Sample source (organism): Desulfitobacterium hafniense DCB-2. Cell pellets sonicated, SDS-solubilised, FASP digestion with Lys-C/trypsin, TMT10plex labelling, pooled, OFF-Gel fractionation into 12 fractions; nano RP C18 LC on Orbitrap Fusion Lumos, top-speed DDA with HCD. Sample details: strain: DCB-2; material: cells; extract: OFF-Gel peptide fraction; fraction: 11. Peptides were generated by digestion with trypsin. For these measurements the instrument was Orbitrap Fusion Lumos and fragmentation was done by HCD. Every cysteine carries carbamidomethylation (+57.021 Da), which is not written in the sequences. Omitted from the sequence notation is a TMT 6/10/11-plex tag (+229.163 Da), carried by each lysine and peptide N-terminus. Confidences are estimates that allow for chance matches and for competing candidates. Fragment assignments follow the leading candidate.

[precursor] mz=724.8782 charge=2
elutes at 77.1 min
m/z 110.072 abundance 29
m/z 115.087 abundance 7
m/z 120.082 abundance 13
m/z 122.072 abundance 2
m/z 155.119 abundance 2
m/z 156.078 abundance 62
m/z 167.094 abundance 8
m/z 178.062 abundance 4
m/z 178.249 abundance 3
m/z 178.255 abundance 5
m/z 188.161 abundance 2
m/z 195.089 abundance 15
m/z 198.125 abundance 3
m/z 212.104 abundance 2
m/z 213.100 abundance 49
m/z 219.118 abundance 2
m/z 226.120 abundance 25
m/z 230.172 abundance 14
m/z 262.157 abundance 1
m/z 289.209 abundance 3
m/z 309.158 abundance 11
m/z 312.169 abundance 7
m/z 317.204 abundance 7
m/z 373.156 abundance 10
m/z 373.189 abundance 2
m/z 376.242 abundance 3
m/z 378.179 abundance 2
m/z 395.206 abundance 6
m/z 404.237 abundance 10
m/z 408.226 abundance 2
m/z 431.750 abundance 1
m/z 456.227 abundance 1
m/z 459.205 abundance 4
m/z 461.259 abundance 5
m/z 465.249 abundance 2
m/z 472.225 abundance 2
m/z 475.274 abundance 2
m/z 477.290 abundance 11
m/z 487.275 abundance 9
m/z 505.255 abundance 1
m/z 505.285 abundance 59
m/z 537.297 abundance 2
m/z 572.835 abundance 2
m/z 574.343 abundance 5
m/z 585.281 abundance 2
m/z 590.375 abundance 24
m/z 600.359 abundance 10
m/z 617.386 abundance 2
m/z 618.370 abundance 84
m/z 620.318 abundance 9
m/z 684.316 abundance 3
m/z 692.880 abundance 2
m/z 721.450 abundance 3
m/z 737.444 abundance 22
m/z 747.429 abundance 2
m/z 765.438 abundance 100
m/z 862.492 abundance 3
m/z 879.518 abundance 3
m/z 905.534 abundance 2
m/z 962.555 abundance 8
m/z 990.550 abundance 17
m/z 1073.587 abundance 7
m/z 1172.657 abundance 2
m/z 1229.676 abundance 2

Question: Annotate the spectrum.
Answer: 110.072 is H immonium; 120.082 is F immonium; 156.078 is y1; 195.089 is y2-H2O; 198.125 is int(PQ-CO); 213.100 is y2; 226.120 is int(PQ); 230.172 is cleaved tag; 289.209 is a1; 312.169 is y3; 317.204 is b1; 373.156 is int(PQM(ox)); 373.189 is int(FPQ); 376.242 is a2; 395.206 is y4-CH4SO; 404.237 is b2; 459.205 is y4; 472.225 is int(PQM(ox)V); 477.290 is a3; 487.275 is b3-H2O; 505.285 is b3; 590.375 is a4; 600.359 is b4-H2O; 618.370 is b4; 620.318 is y6-CH4SO; 684.316 is y6; 692.880 is precursor-CH4SO(2+); 737.444 is a5; 747.429 is b5-H2O; 765.438 is b5; 862.492 is b6; 962.555 is a7; 990.550 is b7; 1073.587 is b8-CH4SO; 1172.657 is b9-CH4SO; 1229.676 is b10-CH4SO

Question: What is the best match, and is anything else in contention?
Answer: SSTIFPQM(ox)VGH (confidence 0.99)

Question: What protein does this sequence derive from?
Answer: Small ribosomal subunit protein uS19 (rpsS, B8G1X0), residues 37 to 47.

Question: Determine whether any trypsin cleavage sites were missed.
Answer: None were missed.

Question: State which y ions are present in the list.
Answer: y1, y2, y3, y4 and y6.

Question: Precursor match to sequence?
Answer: Expected m/z 724.8739; deviation +5.9 ppm.